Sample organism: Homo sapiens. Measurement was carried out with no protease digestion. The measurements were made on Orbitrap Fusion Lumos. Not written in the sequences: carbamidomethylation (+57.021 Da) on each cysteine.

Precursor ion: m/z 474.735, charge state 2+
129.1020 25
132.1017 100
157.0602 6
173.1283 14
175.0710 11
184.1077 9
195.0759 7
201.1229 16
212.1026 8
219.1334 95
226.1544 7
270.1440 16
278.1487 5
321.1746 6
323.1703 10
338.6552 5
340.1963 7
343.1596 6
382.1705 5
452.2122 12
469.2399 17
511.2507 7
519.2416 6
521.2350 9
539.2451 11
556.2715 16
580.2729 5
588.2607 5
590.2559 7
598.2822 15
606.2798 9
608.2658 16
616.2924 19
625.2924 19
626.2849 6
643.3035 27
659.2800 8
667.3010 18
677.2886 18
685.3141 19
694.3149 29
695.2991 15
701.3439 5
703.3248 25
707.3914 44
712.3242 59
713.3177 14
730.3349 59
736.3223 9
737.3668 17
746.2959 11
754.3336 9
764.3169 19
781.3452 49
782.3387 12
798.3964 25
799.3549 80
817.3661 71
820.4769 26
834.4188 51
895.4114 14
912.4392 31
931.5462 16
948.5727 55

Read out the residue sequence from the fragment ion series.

The precursor is at m/z 474.735, its charge is 2+, and its neutral mass is 947.455 Da.

The y series is read from the C-terminus and starts from water plus a proton (19.018):
y1 132.1017: +113.0839 = L/I
y2 219.1334: +87.0317 = S
y 737.3668: +518.2334 = a gap, not read here
y 834.4188: +97.0520 = P
Beyond the last y ion, up to the whole peptide (MH+): 114.04 = N

b ions in order from the N-terminus, measured from a proton (1.007):
b2 212.1026: +211.0953 = a gap (could be N + P, in either order)
b3 340.1963: +128.0937 = K
b4 469.2399: +129.0436 = E
b5 556.2715: +87.0316 = S
b6 643.3035: +87.0320 = S
b7 730.3349: +87.0314 = S
b8 817.3661: +87.0312 = S
Whole peptide (MH+, less water) minus the last b ion: 113.09 = L/I

The peptide NPKESSSSL is the match, with a theoretical mass of 947.456 Da. The steps do not tell L from I, so the letters chosen there are not shown by the ladders.

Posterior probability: 0.99
Annotated peaks: 132.1017 y(1) | 219.1334 y(2) | 799.3549 b(8)-H2O | 817.3661 b(8) | 730.3349 b(7) | 712.3242 b(7)-H2O | 834.4188 y(8) | 643.3035 b(6) | 616.2924 int. PKESSS | 625.2924 b(6)-H2O | 737.3668 y(7) | 469.2399 b(4) | 201.1229 y(2)-H2O | 556.2715 b(5) | 452.2122 b(4)-NH3 | 539.2451 b(5)-NH3 | 175.0710 int. SS | 323.1703 b(3)-NH3 | 184.1077 a(2) | 212.1026 b(2) | 340.1963 b(3) | 226.1544 int. PK | 195.0759 b(2)-NH3 | 157.0602 int. SS-H2O